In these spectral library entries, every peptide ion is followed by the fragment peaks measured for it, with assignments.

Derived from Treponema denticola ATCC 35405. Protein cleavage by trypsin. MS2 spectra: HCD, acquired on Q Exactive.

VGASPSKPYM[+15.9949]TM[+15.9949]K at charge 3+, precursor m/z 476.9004
129.066 11 GA internal
129.102 100 a2+
130.086 7 y1-NH3+
131.081 5 AS-CO internal
147.113 11 y1+
157.097 65 b2+
157.133 5
159.076 6 AS internal
171.077 6
185.092 21 SP internal
185.128 5
198.087 5 GAS-H2O internal
198.124 6 SK-H2O internal
216.099 8 GAS internal
216.134 25 SK internal
226.118 5
228.134 6 b3+
254.113 5
261.123 6 PY internal
294.149 6 y2+
306.883 8
313.187 24 PSK internal
382.859 6
395.197 6 y3+
408.158 6 PYM[+15.9949] internal
493.770 9
525.768 14 y9-CH4SO++
537.287 5
557.767 6 y9++
569.282 6
601.306 5
633.314 6
674.350 30
720.339 9 PSKPYM[+15.9949] internal
738.349 51 y6-CH4SO+
802.341 20 y6+
889.481 6
953.476 9 y8-CH4SO+
986.524 6
1050.525 7 y9-CH4SO+
Estimated confidence: 0.99

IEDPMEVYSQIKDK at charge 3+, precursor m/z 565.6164
120.081 86
129.102 71 y1-H2O+
130.086 24 y1-NH3+
136.076 100 imm. Y
147.113 33 y1+
153.102 41
175.119 11
183.113 19
185.092 24
201.106 49
201.124 27
213.087 23
215.139 81 a2+
216.098 24
229.100 40
233.094 15
235.108 12
242.186 18
243.134 37 b2+
244.130 11 y2-H2O+
250.119 28
261.090 25
262.148 35
324.120 20
344.126 14 DPM internal
358.142 58 PME internal
379.162 26 YSQ internal
390.235 35 y3+
407.725 16
456.250 19
457.210 13 PMEV internal
473.170 28 EDPM internal
503.319 28 y4+
567.365 12
613.371 13 y5-H2O+
718.410 50 y6+
814.446 25
881.474 46 y7+
980.540 33 y8+
1109.582 26 y9+
Estimated confidence: 0.99

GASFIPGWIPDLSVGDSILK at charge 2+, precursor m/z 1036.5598
120.081 61 imm. F
129.066 9 b2+
155.082 12 PG internal
159.092 41 imm. W
197.129 8
198.087 21 b3-H2O+
207.113 16 SF-CO internal
213.087 12 PD internal
216.098 33 b3+
233.165 11
235.108 12 SF internal
260.197 8 y2+
284.160 12
300.137 8
317.161 37
326.171 15 IPD internal
335.172 27 a4+
341.161 87 PGW internal
345.156 55 b4-H2O+
363.166 24 b4+
387.203 10
395.192 9
413.213 13
426.250 30
430.246 9
448.256 14
454.245 28 IPGW internal
460.313 17 y4+
494.262 8
632.362 22 y6+
666.318 10
684.320 18
731.432 12 y7+
753.344 9
818.463 16 y8+
866.430 12
931.548 25 y9+
1143.627 100 y11+
1256.712 14 y12+
1596.865 37 y15+
Estimated confidence: 0.99

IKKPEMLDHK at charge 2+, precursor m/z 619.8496
120.081 6
129.102 100 y1-H2O+
130.050 2
130.086 4 y1-NH3+
136.076 2
147.077 4
147.113 7 y1+
156.077 5
173.129 3
175.119 3
201.124 2
227.102 6
233.165 3
242.186 5 b2+
248.161 3
253.094 3
257.197 8
266.161 10 y2-H2O+
276.166 2
284.172 17 y2+
305.182 3
358.142 5 PEM internal
399.198 4 y3+
419.226 5
435.213 2 y7++
490.257 2 y8-H2O++
499.262 3 y8++
512.285 2 y4+
586.255 8 PEMLD internal
602.314 2
643.323 4 y5+
695.320 2
714.350 5
723.314 7 PEMLDH internal
741.323 5
833.402 2
851.409 9 y7-H2O+
869.419 25 y7+
979.503 4 y8-H2O+
997.513 5 y8+
Estimated confidence: 0.99

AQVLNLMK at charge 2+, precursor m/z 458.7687
120.081 22
128.107 12
129.102 75 y1-H2O+
130.087 32 y1-NH3+
136.076 32
147.113 61 y1+
155.081 14
158.093 7
166.050 48
170.060 19
175.119 58
183.077 84 b2-NH3+
183.113 20
183.149 13
185.129 13
185.165 16
200.103 100 b2+
200.139 29
201.124 10
204.134 7
211.108 12
213.160 34
215.140 14
228.134 97
278.153 51 y2+
324.192 11
327.203 84 VLN internal
341.219 29 QVL internal
359.176 14 NLM internal
391.237 30 y3+
412.292 14
438.237 17
440.288 21 VLNL internal
505.278 26 y4+
551.319 26
569.342 17
618.364 36 y5+
715.892 7
717.433 36 y6+
828.464 7 y7-NH3+
Estimated confidence: 0.99